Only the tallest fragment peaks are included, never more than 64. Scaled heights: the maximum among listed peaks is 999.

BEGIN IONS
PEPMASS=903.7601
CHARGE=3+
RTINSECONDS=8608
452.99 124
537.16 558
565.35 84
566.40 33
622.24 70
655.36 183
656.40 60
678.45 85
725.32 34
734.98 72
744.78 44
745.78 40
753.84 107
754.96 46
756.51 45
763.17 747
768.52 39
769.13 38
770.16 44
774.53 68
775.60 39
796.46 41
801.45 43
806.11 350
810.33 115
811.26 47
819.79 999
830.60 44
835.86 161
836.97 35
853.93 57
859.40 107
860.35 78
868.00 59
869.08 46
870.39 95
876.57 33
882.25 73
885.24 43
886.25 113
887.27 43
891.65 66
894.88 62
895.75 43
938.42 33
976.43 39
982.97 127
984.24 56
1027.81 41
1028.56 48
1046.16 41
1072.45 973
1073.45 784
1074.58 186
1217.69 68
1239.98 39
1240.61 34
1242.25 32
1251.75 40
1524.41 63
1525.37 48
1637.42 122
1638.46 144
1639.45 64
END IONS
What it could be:
1. LQEGGAVTM[Oxidation]TC[Carbamidomethyl]SSEGLPAPEIFWGR: 0.90
PTMs: oxidation on M9 and carbamidomethylation on C11
Elemental formula: C117H181N31O39S2
Share of listed intensity explained: 61%
Cleavages seen: 8 of 24
Measured neutral mass: 2708.258 Da
Residues whose order the peaks leave open: L1-V7, M9-G15, P19-E20, F22-R25
Explained peaks: 565.35 = y4, 678.45 = y5, 452.99 = y7++, 1072.45 = y9, 537.16 = y9++, 655.36 = b7, 756.51 = b8, 763.17 = b15++, 819.79 = b16++, 868.00 = b17++, 725.32 = b14-H2O++, 753.84 = b15-H2O++, 810.33 = b16-H2O++, 886.25 = b9-NH3 or y7-H2O, 566.40 = y4 13C, 656.40 = b7 13C, 1073.45 = y9 13C

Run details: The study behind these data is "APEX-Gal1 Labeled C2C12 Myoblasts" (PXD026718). Sample source (organism): Mus musculus. Experimental condition: strain: C2C12; material: myoblast cells; treatment: APEX-galectin-1 proximity labeling; extract: streptavidin enrichment of biotinylated proteins. Proteins were proteolysed with trypsin. Fragmentation was carried out by CID, with Orbitrap Fusion as the instrument. Low-resolution MS/MS; allow 0.5 m/z on fragment masses.